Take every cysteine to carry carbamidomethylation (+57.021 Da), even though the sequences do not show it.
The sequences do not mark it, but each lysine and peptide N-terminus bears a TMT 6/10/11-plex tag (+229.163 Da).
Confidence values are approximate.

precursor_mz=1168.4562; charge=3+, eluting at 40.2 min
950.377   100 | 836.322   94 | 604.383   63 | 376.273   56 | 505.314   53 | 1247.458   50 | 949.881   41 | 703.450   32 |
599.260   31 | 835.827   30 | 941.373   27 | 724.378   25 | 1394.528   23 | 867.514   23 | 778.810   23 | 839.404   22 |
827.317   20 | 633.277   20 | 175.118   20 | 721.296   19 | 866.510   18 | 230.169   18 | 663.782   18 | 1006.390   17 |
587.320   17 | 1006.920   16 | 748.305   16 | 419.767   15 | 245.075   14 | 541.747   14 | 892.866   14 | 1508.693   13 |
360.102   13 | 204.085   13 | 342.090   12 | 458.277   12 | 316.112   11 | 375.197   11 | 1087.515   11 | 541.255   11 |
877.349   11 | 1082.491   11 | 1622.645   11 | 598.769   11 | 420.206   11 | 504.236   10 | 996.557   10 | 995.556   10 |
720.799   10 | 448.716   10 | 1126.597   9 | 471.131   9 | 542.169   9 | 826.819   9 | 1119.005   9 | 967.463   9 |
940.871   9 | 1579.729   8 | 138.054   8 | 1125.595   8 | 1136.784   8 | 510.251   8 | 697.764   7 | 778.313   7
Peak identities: 175.118 -> y1 +R; 375.197 -> y3 +AE; 504.236 -> y4 +E; 633.277 -> y5 +E; 748.305 -> y6 +D; 877.349 -> y7 +E; 1006.390 -> y8 +E; 458.277 -> b2 +VE; 587.320 -> b3 +E; 724.378 -> b4 +H; 541.255 -> b8++; 598.769 -> b9++ +D; 720.799 -> b11++ +ED; 778.313 -> b12++ +D; 835.827 -> b13++ +D; 949.881 -> b15++ +ID; 1247.458 -> y11-H3PO4; 1394.528 -> y12-H3PO4; 697.764 -> y12-H3PO4++; 1622.645 -> y14-H3PO4; 826.819 -> b13-H2O++; 827.317 -> b13-NH3++; 940.871 -> b15-H2O++; 941.373 -> b15-NH3++; 342.090 -> internal DDE-H2O; 360.102 -> internal DDE; 230.169 -> whole tag
Proposed peptide: VEEHNGADDEDDDIDLFGS[Phospho]DEEDEEAER [very strong, 99%]
Monoisotopic mass: 3502.3532 Da
Explained intensity: 37%
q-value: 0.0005
Observed mass: 3502.347 Da

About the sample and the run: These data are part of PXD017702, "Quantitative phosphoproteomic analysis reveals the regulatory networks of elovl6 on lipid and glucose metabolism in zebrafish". The specimen is from Danio rerio. Conditions of this sample: material: liver; extract: IMAC phosphopeptide enrichment; tmt mix: wild type and elovl6 knockout livers. The proteins underwent trypsin digestion. Instrument: Q Exactive Plus, HCD.